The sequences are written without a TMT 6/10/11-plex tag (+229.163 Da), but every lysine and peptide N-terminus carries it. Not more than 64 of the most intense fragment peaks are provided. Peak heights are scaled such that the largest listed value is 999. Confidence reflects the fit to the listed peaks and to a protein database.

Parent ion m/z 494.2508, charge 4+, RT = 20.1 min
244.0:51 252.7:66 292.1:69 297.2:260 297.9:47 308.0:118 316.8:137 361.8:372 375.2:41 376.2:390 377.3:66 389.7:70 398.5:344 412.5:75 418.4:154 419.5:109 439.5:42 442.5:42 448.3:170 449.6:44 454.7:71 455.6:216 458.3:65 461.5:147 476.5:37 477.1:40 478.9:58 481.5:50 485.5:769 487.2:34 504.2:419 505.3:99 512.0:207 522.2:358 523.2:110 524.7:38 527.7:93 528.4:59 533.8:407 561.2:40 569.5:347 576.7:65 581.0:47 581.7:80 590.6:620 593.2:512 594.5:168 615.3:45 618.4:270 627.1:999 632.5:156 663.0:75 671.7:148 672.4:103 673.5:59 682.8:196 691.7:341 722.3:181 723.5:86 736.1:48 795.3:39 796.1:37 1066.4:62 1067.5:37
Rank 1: EYAEDDNIYQQK, confident, 99%
Molecular formula: C81[13C]8H134N18[15N]2O30 | Error: -2.2 ppm | Matched intensity: 67% | Bond coverage: 10 of 11 | Protein: Ubiquitin thioesterase OTUB1 (OTUB1, Q96FW1) | Location: 60-71 | Taxon: Homo sapiens | Observed mass: 1972.974 Da | Residues the ladder does not order: E1-Y2
Identified fragments:
244.0 51 none
252.7 66 none
292.1 69 none
297.2 260 b3²⁺
297.9 47 none
308.0 118 none
316.8 137 y3²⁺
361.8 372 b4²⁺
375.2 41 none
376.2 390 y1
377.3 66 y1 M+1
389.7 70 none
398.5 344 y4²⁺
412.5 75 none
418.4 154 none
419.5 109 none
439.5 42 none
442.5 42 none
448.3 170 none
449.6 44 none
454.7 71 y5²⁺
455.6 216 none
458.3 65 none
461.5 147 none
476.5 37 none
477.1 40 none
478.9 58 none
481.5 50 none
485.5 769 none
487.2 34 y2-NH3
504.2 419 y2
505.3 99 y2 M+1
512.0 207 y6²⁺
522.2 358 b2
523.2 110 b2 M+1
524.7 38 b7-H2O²⁺
527.7 93 none
528.4 59 none
533.8 407 b7²⁺
561.2 40 none
569.5 347 y7²⁺
576.7 65 none
581.0 47 none
581.7 80 b8-H2O²⁺ or b8-NH3²⁺
590.6 620 b8²⁺
593.2 512 b3
594.5 168 none
615.3 45 y3-NH3
618.4 270 none
627.1 999 y8²⁺
632.5 156 y3
663.0 75 none
671.7 148 b9²⁺
672.4 103 none
673.5 59 none
682.8 196 y9-NH3²⁺ or y9-H2O²⁺
691.7 341 y9²⁺
722.3 181 b4
723.5 86 b4 M+1
736.1 48 none
795.3 39 y4
796.1 37 none
1066.4 62 b7
1067.5 37 b7 M+1

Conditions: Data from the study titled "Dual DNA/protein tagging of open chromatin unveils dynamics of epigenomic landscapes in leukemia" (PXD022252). The sample was sourced from Homo sapiens. Experimental condition: material: nuclear lysate; extract: streptavidin enrichment of biotin-tagged chromatin proteins. Digestion: trypsin. Recorded with CID fragmentation (instrument: LTQ Orbitrap). The fragment scans are low resolution (about ±0.5 m/z).